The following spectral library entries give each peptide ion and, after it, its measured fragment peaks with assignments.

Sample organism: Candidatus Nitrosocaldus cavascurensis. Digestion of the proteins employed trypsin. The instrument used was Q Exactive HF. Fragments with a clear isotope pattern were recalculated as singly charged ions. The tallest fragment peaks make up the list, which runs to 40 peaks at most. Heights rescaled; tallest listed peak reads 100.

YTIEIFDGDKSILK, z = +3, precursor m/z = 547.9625
120.0808 21% (Imm-F)
129.1022 14% (y1-H2O)
130.0864 11% (y1-NH3)
136.0757 100% (Imm-Y)
147.1127 19% (y1)
158.9640 26%
159.0764 9%
173.1286 16%
175.1189 5%
187.1439 24% (y3++)
192.1018 35%
197.1284 6% (internal-TI-H2O)
209.9642 7%
215.1391 36% (internal-TI)
237.1232 41% (a2)
243.1336 30% (internal-IE)
247.1077 9% (b2-H2O)
260.1967 9% (y2)
265.1181 21% (b2)
274.0852 6%
302.0808 6%
344.1816 10% (internal-TIE)
380.7328 7% (y7++)
460.3128 6% (y4)
483.2574 7%
484.2607 37%
511.7591 23%
512.2804 10%
588.4056 11% (y5)
646.3420 11%
760.4575 19% (y7)
793.4074 13%
875.4850 16% (y8)
876.4740 9%
1022.5533 41% (y9)
1057.5232 15%
1135.6331 29% (y10)
1246.6660 14% (y11-H2O)
1264.6758 28% (y11)
1377.7595 18% (y12)
Chance of being right: 0.99

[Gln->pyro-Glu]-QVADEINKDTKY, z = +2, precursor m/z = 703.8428
129.1021 100%
136.0755 12% (Imm-Y)
158.9638 26%
175.1188 14%
182.0809 11% (y1)
183.1126 15% (a2)
185.1643 9%
187.0708 17%
213.1594 10%
230.1498 24%
243.1452 8%
245.0765 26%
261.1260 7%
282.1440 16% (b3)
310.1760 14% (y2)
316.1136 26% (internal-ADE)
332.1632 11%
351.1650 9%
397.1714 43% (b4)
411.2232 19% (y3)
498.2173 9% (a5)
526.2126 28% (b5)
587.3167 15%
598.7570 13%
654.3444 7% (y5)
686.3469 31%
700.3961 9%
768.3871 30% (y6)
881.4692 15% (y7)
978.4479 8% (b9-H2O)
992.4977 10% (y8-H2O)
996.4632 41% (b9)
1010.5137 7% (y8)
1073.5188 26%
1097.5127 17% (b10)
1125.5381 13% (y9)
1195.5699 9%
1243.6118 13%
1361.5360 16%
1406.6805 83% (prec)
Chance of being right: 0.99